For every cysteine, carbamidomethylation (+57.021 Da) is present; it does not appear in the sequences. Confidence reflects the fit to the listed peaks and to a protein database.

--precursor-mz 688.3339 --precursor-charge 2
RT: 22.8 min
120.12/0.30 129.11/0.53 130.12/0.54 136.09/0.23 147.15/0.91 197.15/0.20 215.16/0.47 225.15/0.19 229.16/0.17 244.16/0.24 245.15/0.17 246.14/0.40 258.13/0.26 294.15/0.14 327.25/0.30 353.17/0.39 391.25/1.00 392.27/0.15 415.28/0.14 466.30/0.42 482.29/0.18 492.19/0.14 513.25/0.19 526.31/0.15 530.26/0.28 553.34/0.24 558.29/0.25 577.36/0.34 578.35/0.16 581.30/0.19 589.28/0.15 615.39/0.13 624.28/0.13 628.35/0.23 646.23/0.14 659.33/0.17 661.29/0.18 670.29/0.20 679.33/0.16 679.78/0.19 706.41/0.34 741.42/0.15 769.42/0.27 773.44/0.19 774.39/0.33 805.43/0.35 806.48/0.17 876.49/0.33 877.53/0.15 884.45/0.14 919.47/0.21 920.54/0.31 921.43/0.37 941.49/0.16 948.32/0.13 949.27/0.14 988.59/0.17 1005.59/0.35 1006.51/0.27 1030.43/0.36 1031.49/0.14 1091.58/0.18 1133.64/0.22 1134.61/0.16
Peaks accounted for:
- y1-H2O, 129.11
- y1-NH3, 130.12
- y1, 147.15
- a2, 215.16
- b2-H2O, 225.15
- y2, 294.15
- b3-H2O, 353.17
- y3, 391.25
- y3 13C, 392.27
- b4-H2O, 482.29
- b5-H2O, 553.34
- y4, 577.36
- y4 13C, 578.35
- b6, 670.29
- precursor-H2O++, 679.33
- y5, 706.41
- y6, 805.43
- y6 13C, 806.48
- y7, 876.49
- y7 13C, 877.53
- y8, 1005.59
- y8 13C, 1006.51
- y9, 1133.64
- y9 13C, 1134.61
Top hit: ELQEAVEWPM[Oxidation]K
Conf.: 99%
Molecular formula: C61H94N14O20S
Calculated mass: 1374.6490 Da
Explained intensity: 48%
Taxon: Nitrosopumilus maritimus
Residues the ladder does not order: E1-L2

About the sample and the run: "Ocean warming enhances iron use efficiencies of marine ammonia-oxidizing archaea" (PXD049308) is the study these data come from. Species of origin: Nitrosopumilus maritimus SCM1. Enzymatic digestion was performed using trypsin. Note that the instrument was Orbitrap Fusion. Fragments were measured at unit resolution, so match them within 0.5 m/z.